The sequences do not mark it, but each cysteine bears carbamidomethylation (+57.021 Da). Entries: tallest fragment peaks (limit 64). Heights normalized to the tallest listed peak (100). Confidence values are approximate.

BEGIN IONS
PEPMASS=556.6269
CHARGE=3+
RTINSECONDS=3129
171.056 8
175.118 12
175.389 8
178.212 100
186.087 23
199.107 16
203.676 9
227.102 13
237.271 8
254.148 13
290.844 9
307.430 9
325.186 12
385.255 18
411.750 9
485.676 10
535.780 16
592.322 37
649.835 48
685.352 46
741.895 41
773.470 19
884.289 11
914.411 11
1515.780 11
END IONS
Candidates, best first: {"ANLADIWMRPDLPR": "99%"}
Elemental formula: C74H118N22O20S; Precursor error: -1.5 ppm; Intensity explained: 47%; Bond coverage: 7 of 13; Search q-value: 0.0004; Taxon: Mycolicibacterium smegmatis
Annotated peaks: y1 (175.118), y3 (385.255), y8++ (535.780), y9++ (592.322), y10++ (649.835), y11++ (685.352), y12++ (741.895), b2 (186.087)

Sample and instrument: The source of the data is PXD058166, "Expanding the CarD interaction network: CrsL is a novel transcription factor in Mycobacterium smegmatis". Origin (species): Mycolicibacterium smegmatis. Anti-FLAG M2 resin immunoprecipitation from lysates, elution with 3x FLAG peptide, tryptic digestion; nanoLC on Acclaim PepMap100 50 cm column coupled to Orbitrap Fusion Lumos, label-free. Conditions of this sample: material: cells; genotype: ApeB-FLAG; treatment: anhydrotetracycline induction; dose: 10 ng/mL anhydrotetracycline; time: stationary phase (24 h); medium: Middlebrook 7H9 with 0.2% glycerol and 0.05% Tween 80; extract: anti-FLAG immunoprecipitation eluate. Cleaved with trypsin. Acquisition: HCD on Orbitrap Fusion Lumos.